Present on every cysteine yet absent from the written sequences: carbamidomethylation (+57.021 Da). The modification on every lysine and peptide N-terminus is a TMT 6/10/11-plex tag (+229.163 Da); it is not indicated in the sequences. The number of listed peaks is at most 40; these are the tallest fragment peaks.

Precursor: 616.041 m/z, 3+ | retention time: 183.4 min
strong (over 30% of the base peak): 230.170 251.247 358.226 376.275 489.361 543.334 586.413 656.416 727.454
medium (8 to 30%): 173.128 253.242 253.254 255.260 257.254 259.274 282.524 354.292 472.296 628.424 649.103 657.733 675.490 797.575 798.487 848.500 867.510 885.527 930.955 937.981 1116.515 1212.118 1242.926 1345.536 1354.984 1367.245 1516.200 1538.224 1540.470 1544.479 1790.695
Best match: IEALAASIDFPLK
P(correct): 99%
Formula: C81[13C]8H146N16[15N]2O23
Matched intensity: 59%
Protein match: CAAX prenyl protease (MGAL_10B018540, A0A8B6HNI8)
Residues: 180-192
Precursor neutral mass: 1845.101 Da
Residues whose order the peaks leave open: I1-E2, D9-F10
Ion assignments: 376.275 y1, 489.361 y2, 586.413 y3, 848.500 y5, 472.296 b2, 543.334 b3, 656.416 b4, 727.454 b5, 798.487 b6, 885.527 b7, 867.510 b7-H2O, 628.424 a4, 230.170 tag ion

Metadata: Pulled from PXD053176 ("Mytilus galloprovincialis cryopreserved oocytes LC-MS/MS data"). Source organism: Mytilus galloprovincialis. Proteins were cut into peptides with trypsin. Note that the instrument was LTQ Orbitrap Elite.